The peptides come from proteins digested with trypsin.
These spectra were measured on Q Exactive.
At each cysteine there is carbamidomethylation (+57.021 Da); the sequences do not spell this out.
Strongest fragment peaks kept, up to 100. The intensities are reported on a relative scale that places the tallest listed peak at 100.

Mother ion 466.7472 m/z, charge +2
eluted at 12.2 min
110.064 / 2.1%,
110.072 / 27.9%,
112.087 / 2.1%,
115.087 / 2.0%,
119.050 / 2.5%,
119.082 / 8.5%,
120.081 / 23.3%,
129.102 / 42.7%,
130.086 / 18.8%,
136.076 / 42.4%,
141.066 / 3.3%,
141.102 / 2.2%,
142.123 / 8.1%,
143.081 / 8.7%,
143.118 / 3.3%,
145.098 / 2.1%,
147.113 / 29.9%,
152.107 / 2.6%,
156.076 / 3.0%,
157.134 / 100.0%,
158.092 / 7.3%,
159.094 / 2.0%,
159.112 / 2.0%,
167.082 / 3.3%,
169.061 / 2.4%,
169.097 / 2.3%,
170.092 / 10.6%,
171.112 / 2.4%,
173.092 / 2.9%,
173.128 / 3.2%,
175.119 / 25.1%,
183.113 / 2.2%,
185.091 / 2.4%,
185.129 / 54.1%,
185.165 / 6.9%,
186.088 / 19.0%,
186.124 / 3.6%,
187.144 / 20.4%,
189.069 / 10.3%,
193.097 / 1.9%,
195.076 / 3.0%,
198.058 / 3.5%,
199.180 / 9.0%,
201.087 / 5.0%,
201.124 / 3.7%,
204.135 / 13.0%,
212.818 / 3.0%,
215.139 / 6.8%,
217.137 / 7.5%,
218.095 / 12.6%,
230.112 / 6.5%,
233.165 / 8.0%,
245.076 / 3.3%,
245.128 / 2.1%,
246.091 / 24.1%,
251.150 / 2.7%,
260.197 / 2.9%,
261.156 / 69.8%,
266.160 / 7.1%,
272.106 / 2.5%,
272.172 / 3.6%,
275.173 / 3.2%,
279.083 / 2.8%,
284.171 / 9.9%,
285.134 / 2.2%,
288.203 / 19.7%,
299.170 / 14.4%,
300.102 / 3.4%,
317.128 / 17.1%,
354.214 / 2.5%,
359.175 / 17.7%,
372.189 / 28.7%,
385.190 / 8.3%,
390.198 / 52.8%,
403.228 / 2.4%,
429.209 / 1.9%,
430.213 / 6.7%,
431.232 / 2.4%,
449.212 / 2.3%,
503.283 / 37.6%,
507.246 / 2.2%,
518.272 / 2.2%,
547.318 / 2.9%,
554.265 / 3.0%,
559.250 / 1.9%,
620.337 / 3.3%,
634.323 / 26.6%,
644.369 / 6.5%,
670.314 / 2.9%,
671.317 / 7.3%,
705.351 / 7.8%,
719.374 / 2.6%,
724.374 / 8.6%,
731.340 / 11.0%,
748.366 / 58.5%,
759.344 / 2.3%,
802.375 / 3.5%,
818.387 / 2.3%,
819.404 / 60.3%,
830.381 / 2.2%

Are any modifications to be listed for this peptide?
Modifications to report: none.

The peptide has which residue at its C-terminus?
K, lysine.

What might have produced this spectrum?
IANMIEGGK
Match probability: 99%

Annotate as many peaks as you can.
[(147.113, "y1"), (204.135, "y2"), (261.156, "y3"), (390.198, "y4"), (503.283, "y5"), (634.323, "y6"), (748.366, "y7"), (819.404, "y8"), (185.129, "b2"), (299.170, "b3"), (430.213, "b4"), (129.102, "y1-H2O"), (130.086, "y1-NH3"), (186.124, "y2-H2O"), (372.189, "y4-H2O"), (731.340, "y7-NH3"), (802.375, "y8-NH3"), (157.134, "a2"), (158.092, "internal AN-CO"), (186.088, "internal AN"), (218.095, "internal NM-CO"), (246.091, "internal NM"), (317.128, "internal ANM"), (359.175, "internal NMI"), (159.094, "internal AN-CO isotope")]

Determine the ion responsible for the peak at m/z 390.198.
mz=390.198; ion=y4; description=the last 4 residues (EGGK), charge 1+

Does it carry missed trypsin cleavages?
It has none.